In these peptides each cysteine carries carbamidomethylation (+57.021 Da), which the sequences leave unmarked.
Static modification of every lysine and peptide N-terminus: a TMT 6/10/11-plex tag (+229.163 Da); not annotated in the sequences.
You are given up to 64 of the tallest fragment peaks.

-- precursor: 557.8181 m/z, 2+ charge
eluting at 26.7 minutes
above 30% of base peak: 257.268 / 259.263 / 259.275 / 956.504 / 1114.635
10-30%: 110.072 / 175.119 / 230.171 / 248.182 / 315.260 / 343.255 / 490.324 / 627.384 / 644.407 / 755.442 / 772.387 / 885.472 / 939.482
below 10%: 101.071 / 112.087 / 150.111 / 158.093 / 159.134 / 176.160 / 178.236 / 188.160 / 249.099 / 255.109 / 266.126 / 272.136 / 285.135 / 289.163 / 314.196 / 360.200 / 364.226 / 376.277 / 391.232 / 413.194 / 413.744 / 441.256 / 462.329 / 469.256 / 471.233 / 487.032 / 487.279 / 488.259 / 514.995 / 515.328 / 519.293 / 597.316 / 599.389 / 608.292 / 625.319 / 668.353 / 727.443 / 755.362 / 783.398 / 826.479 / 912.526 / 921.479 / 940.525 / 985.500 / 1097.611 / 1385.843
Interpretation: LFHQANR (confidence 99%)
Precursor error: -2.7 ppm
Share of listed intensity explained: 50%
Backbone bonds with an ion: 6 of 6
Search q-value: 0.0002
Order not fixed by the main ion series: none
Fragment matches: 175.119 y1, 289.163 y2, 360.200 y3, 488.259 y4, 625.319 y5, 772.387 y6, 343.255 b1, 490.324 b2, 627.384 b3, 755.442 b4, 826.479 b5, 413.744 b5²⁺, 940.525 b6, 158.093 y1-NH3, 272.136 y2-NH3, 471.233 y4-NH3, 608.292 y5-NH3, 755.362 y6-NH3, 315.260 a1, 462.329 a2, 599.389 a3, 727.443 a4, 912.526 a6, 1114.635 precursor, 413.194 internal FHQ, 101.071 Q immonium, 110.072 H immonium, 112.087 R-NH3 immonium, 230.171 whole tag

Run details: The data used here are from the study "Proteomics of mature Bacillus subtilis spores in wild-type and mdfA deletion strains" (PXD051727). Sample species: Bacillus subtilis PY79. Recorded for this sample: strain: PY79; material: mature spores; extract: high pH reversed-phase peptide fraction; fraction: 7. The peptides result from digestion with trypsin. Spectra from Orbitrap Fusion.